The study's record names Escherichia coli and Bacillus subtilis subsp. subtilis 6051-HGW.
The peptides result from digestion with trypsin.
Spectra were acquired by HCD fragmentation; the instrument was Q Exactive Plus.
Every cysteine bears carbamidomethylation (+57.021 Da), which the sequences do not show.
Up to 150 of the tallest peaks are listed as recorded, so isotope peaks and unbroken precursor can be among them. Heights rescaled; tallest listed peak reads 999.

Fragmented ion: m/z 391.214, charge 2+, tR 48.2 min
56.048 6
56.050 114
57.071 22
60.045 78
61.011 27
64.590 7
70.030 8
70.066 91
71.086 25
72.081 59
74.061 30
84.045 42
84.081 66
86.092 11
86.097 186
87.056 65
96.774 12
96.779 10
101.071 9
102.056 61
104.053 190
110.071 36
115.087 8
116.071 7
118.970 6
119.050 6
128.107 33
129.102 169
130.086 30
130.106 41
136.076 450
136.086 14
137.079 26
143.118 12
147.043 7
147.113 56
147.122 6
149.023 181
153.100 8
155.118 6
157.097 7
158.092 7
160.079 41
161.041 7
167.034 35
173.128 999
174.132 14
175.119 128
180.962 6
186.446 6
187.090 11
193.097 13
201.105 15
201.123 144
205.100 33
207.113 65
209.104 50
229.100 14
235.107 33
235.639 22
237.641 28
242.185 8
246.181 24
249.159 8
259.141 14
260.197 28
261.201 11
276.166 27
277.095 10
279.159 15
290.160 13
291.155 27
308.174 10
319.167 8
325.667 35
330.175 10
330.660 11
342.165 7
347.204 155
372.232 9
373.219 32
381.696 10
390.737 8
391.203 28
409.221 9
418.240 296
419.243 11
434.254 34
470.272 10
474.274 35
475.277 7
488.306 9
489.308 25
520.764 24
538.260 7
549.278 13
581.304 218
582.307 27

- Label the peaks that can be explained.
  - 173.128: a2
- 136.076: imm. Y
- 418.240: y4
- 581.304: y5
- 86.097: imm. L/I
- 347.204: y3
- 201.123: b2
- 175.119: y1
- 60.045: a1
- 207.113: int(YA-CO)
- 235.107: int(YA)
- 74.061: imm. T
- 276.166: y2
- 291.155: y5²⁺
- 582.307: y5 iso1
- 137.079: imm. Y iso1
- 174.132: a2 iso1
- 259.141: y2-NH3
- 419.243: y4 iso1
- 330.175: y3-NH3
- 158.092: y1-NH3

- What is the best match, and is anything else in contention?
  SLYAATR, probability 99%
Likely co-fragmented peptide: HAVTEASPMVK, charge 3, m/z 390.54; its peaks: y1 147.113, b2 209.104, y2 246.181, b3 308.174, b4 409.221, y4 474.274, b5 538.260